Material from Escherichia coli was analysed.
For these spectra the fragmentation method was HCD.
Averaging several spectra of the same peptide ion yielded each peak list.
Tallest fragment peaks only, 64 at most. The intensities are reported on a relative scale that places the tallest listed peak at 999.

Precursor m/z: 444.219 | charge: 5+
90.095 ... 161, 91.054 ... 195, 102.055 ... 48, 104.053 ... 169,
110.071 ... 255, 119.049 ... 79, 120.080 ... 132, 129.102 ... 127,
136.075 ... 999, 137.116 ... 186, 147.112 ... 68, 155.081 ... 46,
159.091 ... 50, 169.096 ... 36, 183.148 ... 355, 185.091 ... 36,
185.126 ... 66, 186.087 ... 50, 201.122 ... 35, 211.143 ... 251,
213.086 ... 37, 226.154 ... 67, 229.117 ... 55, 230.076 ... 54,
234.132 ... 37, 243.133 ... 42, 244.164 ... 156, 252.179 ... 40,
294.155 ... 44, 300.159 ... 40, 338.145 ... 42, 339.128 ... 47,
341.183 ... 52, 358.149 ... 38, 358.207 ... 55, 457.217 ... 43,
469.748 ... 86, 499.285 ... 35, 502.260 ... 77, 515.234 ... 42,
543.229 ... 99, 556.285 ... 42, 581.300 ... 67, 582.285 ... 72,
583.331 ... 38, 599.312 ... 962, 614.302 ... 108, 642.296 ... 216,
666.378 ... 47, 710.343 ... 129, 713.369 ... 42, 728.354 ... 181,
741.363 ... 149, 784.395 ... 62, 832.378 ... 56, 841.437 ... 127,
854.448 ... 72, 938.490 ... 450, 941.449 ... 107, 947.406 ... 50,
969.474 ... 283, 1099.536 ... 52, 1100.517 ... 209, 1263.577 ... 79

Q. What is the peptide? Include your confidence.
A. GQYGHVVIDM[Oxidation]YPLEPGSNPK [confident]

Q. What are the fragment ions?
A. y1 (147.112), y2 (244.164), y3 (358.207), y5 (502.260), y6 (599.312), y6 2+ (300.159), y7 (728.354), y8 (841.437), y9 (938.490), y9 2+ (469.748), b2 (186.087), b5 (543.229), b6 (642.296), b7 (741.363), b8 (854.448), b9 (969.474), y1-H2O (129.102), y2-H2O (226.154), y3-NH3 (341.183), y6-H2O (581.300), y6-NH3 (582.285), y7-H2O (710.343), a5 (515.234), a6 (614.302), a7 (713.369), int. PG (155.081), int. PL-CO (183.148), int. ID-CO (201.122), int. PL (211.143), int. ID (229.117), int. LE (243.133), int. GHV (294.155), int. YGH (358.149), int. YGHV (457.217), imm. E (102.055), imm. M (104.053), imm. H (110.071), imm. Y (136.075)